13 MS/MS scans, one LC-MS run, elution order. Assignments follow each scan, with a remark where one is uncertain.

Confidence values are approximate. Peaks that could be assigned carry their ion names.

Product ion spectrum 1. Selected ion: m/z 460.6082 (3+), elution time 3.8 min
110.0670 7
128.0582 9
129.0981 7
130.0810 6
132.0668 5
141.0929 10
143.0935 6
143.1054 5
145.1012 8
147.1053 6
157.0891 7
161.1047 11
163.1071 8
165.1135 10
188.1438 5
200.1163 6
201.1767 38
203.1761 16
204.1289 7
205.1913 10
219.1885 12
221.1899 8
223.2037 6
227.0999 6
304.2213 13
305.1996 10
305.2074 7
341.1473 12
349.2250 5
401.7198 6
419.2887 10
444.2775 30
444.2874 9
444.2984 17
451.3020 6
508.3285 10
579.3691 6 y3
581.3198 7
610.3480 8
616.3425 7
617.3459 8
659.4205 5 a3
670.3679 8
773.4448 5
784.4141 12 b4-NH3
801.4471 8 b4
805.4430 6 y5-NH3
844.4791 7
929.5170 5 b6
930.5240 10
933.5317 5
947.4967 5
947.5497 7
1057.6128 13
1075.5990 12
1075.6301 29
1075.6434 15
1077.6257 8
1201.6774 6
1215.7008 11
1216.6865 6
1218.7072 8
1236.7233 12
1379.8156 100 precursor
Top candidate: [iTRAQ8plex]-RPENAGK[iTRAQ8plex]
ID confidence: likely, 80%
Alternative assignments: something else, unlikely, 20%

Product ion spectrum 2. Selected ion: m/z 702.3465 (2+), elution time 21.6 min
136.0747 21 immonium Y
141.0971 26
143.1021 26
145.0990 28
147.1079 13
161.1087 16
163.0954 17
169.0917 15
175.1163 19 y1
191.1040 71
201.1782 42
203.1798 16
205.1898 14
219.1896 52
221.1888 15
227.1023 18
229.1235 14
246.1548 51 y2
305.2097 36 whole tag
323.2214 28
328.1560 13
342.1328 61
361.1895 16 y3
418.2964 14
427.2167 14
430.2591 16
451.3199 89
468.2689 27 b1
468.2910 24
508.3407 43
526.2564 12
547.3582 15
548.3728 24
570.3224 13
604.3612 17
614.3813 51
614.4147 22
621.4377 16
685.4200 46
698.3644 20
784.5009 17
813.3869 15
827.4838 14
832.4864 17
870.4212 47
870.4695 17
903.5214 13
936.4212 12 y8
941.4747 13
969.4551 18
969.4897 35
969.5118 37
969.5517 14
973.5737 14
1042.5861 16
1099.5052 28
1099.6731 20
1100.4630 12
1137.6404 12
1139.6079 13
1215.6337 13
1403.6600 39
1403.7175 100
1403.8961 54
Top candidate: [iTRAQ8plex]-YESMLDDAR
ID confidence: probable, 90%
Calculated monoisotopic mass: 1402.6705 Da
Mass error: +5.6 ppm
Matched intensity: 11%
Backbone bonds with an ion: 4 of 8

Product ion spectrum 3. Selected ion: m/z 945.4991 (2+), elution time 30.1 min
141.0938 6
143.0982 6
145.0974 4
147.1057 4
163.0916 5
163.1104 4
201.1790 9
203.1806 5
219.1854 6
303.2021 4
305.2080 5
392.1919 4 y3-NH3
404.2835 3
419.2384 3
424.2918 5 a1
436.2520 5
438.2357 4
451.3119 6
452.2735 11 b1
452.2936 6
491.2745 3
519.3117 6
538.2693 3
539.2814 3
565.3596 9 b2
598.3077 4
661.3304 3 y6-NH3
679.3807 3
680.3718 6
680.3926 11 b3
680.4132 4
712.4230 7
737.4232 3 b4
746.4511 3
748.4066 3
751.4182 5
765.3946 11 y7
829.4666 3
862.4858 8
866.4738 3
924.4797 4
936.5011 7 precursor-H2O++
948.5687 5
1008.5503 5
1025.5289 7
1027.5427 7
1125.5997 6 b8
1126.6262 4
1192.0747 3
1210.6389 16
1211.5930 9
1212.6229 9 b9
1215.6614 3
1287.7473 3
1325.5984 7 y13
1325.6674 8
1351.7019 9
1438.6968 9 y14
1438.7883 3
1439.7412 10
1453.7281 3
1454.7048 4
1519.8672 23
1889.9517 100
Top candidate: [iTRAQ8plex]-FIDGGTMVSPTAYAR
ID confidence: probable, 90%
Calculated monoisotopic mass: 1888.9660 Da
Mass error: +9.3 ppm
Matched intensity: 20%
Backbone bonds with an ion: 6 of 14

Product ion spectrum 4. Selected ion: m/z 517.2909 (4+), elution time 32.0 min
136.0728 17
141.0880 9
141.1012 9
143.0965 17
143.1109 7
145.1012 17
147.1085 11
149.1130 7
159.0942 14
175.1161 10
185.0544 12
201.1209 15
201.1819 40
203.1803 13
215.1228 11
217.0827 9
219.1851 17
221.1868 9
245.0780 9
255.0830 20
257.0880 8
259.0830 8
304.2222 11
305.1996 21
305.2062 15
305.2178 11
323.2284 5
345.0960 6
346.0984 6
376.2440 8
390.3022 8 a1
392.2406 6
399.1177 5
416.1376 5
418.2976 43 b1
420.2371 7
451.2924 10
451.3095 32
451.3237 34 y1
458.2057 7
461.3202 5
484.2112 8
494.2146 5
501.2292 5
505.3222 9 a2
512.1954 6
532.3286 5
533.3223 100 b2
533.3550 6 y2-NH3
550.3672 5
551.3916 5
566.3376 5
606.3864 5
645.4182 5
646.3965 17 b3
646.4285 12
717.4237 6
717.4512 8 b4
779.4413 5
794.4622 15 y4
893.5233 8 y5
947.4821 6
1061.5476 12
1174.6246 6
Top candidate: [iTRAQ8plex]-IDIANDNLVDEVK[iTRAQ8plex]
ID confidence: confident, 98%
Calculated monoisotopic mass: 2065.1517 Da
Mass error: -8.3 ppm
Matched intensity: 31%
Backbone bonds with an ion: 7 of 12

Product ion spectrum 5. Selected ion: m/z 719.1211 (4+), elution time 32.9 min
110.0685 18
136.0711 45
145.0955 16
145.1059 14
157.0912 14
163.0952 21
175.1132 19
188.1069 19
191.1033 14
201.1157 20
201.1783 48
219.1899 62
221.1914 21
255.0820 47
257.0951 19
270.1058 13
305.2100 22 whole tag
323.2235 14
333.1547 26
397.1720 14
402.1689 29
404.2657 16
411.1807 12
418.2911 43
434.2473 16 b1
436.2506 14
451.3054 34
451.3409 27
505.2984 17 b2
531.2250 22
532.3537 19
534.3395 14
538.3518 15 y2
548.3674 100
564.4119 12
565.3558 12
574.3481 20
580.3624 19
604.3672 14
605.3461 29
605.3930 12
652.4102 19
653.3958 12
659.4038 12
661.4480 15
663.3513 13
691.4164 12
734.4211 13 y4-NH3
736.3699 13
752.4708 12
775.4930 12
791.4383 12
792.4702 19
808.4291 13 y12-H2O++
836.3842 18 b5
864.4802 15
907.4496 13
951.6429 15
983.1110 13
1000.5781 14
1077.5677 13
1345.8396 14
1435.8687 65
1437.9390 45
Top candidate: [iTRAQ8plex]-EASEDALGYPEIDEDALVNSK[iTRAQ8plex]
ID confidence: possible, 60%
Alternative assignments: something else, possible, 40%

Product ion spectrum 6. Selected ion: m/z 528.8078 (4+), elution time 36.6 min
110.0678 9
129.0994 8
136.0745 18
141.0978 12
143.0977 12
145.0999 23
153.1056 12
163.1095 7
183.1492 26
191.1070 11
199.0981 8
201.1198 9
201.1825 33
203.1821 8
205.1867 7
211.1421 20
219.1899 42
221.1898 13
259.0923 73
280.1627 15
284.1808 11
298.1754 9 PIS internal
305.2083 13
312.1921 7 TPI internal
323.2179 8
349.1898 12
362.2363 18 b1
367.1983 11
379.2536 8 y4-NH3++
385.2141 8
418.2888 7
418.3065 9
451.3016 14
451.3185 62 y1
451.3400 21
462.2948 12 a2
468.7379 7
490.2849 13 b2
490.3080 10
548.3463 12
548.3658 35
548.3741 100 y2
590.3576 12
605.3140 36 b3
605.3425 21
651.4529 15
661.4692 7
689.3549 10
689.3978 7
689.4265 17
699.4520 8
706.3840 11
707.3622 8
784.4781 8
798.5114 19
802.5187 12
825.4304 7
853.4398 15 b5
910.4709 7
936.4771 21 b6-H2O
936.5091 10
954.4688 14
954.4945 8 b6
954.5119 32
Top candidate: [iTRAQ8plex]-GQDTFTPISSILPK[iTRAQ8plex]
ID confidence: confident, 99%
Calculated monoisotopic mass: 2111.2088 Da
Mass error: -3.2 ppm
Matched intensity: 29%
Backbone bonds with an ion: 7 of 13

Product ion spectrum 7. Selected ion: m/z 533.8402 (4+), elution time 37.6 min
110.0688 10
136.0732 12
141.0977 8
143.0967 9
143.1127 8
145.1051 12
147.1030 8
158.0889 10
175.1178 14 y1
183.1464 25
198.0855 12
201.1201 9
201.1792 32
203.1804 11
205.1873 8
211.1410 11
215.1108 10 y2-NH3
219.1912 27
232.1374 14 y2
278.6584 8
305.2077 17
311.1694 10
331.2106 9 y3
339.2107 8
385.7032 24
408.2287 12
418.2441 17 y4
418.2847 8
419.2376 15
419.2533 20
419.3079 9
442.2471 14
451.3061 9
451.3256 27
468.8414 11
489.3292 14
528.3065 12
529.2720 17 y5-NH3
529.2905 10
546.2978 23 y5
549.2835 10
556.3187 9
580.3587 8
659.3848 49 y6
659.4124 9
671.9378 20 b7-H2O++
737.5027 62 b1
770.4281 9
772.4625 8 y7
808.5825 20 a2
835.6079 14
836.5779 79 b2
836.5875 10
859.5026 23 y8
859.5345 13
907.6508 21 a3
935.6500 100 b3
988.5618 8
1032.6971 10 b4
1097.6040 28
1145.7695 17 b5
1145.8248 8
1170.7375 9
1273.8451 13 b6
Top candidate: [iTRAQ8plex]-K[iTRAQ8plex]VVPIQSLLQSVGR
ID confidence: confident, 99%
Calculated monoisotopic mass: 2131.3302 Da
Mass error: +0.7 ppm
Matched intensity: 48%
Backbone bonds with an ion: 13 of 13

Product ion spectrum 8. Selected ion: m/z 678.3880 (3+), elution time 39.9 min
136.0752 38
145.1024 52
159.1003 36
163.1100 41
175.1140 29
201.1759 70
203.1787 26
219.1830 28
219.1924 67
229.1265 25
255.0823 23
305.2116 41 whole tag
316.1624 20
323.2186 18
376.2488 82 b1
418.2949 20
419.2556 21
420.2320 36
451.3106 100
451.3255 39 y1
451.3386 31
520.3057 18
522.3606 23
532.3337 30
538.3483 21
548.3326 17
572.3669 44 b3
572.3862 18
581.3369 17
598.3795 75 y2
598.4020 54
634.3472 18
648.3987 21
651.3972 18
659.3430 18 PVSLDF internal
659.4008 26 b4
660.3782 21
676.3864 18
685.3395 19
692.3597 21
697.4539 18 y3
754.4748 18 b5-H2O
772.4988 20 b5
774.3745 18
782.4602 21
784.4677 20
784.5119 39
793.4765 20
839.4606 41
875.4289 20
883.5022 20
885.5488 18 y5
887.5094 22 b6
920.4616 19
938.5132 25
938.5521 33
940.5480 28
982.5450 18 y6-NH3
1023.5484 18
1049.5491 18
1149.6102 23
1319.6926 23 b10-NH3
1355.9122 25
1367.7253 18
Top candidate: [iTRAQ8plex]-APVSLDFNTSVFK[iTRAQ8plex]
ID confidence: probable, 90%
Calculated monoisotopic mass: 2032.1455 Da
Mass error: -1.6 ppm
Matched intensity: 24%
Backbone bonds with an ion: 9 of 12

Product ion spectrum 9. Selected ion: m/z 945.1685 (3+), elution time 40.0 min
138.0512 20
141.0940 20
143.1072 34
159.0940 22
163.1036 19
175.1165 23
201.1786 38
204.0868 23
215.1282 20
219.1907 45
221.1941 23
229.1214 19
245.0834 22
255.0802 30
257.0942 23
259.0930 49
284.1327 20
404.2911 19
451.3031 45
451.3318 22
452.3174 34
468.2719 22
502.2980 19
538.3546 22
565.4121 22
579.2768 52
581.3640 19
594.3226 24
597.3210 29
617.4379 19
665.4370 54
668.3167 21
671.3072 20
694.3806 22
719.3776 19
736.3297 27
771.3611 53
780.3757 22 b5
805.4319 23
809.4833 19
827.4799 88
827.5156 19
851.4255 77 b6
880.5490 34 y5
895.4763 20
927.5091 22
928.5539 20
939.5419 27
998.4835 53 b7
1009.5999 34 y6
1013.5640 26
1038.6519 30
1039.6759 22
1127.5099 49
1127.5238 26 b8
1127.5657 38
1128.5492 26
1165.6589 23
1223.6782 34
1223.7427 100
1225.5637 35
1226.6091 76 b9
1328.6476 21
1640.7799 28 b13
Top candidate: [iTRAQ8plex]-SSDGEAFEVDEAVALESQTIK[iTRAQ8plex]
ID confidence: probable, 90%
Calculated monoisotopic mass: 2832.4490 Da
Mass error: +12.2 ppm
Matched intensity: 17%
Backbone bonds with an ion: 8 of 20

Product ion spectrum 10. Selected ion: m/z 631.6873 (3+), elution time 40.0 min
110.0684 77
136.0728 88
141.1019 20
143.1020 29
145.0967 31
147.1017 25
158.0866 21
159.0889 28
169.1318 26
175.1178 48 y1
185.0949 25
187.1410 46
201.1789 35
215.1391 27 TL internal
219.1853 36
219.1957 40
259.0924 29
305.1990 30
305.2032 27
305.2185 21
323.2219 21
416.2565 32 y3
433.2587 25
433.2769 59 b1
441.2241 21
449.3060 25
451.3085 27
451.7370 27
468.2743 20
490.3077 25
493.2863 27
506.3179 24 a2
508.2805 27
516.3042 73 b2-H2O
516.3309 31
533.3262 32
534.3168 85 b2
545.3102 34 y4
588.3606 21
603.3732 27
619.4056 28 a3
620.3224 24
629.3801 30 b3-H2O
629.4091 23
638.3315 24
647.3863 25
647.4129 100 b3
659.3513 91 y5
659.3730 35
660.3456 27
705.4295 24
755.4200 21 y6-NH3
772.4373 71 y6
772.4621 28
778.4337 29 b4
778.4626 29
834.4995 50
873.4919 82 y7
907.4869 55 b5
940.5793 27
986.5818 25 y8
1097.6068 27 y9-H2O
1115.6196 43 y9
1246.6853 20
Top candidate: [iTRAQ8plex]-QTLMELTLNEQLR
ID confidence: confident, 99%
Calculated monoisotopic mass: 1892.0344 Da
Mass error: +3.0 ppm
Matched intensity: 43%
Backbone bonds with an ion: 11 of 12
Species: Arachis hypogaea

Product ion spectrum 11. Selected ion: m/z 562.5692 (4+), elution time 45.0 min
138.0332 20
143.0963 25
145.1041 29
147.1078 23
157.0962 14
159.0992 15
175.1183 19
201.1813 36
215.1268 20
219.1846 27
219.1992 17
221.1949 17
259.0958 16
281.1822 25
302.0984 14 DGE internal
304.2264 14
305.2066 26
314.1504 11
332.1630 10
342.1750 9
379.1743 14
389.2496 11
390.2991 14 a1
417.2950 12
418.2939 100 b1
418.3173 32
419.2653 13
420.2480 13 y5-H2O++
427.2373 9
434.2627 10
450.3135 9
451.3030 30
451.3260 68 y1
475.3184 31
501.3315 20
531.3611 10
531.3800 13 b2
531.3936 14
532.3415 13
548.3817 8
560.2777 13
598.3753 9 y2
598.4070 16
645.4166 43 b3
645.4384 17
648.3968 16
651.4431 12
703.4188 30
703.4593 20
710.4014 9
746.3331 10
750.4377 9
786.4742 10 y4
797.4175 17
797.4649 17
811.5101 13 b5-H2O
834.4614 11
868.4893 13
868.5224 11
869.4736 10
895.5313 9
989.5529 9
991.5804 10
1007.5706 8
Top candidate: [iTRAQ8plex]-ILNPSFLDGEASTFK[iTRAQ8plex]
ID confidence: probable, 90%
Calculated monoisotopic mass: 2246.2408 Da
Mass error: +3.1 ppm
Matched intensity: 25%
Backbone bonds with an ion: 6 of 14

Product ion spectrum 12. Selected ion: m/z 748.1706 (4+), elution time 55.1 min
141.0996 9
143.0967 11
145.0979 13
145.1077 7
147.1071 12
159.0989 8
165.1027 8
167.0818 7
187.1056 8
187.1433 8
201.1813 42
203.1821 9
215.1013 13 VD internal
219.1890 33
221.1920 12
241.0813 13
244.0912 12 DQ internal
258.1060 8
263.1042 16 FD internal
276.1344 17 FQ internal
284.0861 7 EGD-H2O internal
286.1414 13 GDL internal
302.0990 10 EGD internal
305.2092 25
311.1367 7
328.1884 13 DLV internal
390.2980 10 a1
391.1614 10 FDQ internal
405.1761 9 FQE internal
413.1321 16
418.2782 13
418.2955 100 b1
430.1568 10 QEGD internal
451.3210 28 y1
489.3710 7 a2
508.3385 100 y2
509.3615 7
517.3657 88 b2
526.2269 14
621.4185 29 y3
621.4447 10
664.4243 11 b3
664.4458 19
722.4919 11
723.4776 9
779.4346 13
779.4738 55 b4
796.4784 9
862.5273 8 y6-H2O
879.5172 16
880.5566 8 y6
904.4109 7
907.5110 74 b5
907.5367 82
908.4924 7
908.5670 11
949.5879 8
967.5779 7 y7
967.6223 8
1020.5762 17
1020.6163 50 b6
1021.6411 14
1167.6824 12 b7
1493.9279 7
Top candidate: [iTRAQ8plex]-LVFDQIFQEGDLVDVSGTTIGK[iTRAQ8plex]
ID confidence: confident, 99%
Calculated monoisotopic mass: 2988.6269 Da
Mass error: +8.8 ppm
Matched intensity: 57%
Backbone bonds with an ion: 12 of 21

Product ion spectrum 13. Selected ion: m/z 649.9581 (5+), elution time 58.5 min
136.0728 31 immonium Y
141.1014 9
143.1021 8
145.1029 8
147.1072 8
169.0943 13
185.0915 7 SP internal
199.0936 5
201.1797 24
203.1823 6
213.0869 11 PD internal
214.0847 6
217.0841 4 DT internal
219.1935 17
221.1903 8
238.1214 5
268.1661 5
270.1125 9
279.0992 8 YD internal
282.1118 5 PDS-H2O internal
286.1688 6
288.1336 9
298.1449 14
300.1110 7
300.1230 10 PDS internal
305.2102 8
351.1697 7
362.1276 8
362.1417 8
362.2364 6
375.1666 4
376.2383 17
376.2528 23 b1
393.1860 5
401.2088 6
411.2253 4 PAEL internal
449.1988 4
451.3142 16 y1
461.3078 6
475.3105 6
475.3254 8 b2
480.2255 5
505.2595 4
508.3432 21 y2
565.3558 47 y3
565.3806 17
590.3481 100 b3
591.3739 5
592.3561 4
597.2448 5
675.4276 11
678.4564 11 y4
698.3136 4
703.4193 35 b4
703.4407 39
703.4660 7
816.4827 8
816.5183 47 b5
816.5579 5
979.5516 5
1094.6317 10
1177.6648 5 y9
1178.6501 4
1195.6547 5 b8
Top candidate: [iTRAQ8plex]-AVDLLYDTALISSGFTPDSPAELGGK[iTRAQ8plex]
ID confidence: probable, 90%
Calculated monoisotopic mass: 3244.7328 Da
Mass error: +6.5 ppm
Matched intensity: 51%
Backbone bonds with an ion: 11 of 25

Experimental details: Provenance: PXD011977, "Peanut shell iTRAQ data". Taxon: Arachis hypogaea. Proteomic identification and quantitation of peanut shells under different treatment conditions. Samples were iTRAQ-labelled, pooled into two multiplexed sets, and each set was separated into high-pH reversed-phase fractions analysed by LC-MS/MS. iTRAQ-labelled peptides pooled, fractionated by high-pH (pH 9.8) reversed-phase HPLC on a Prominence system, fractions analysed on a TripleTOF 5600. The sample: run type: fraction series; material: shell; extract: high-pH reversed-phase peptide fraction; itraq channels: mixed treatment conditions. The proteins underwent trypsin digestion. The instrument used was TripleTOF 5600.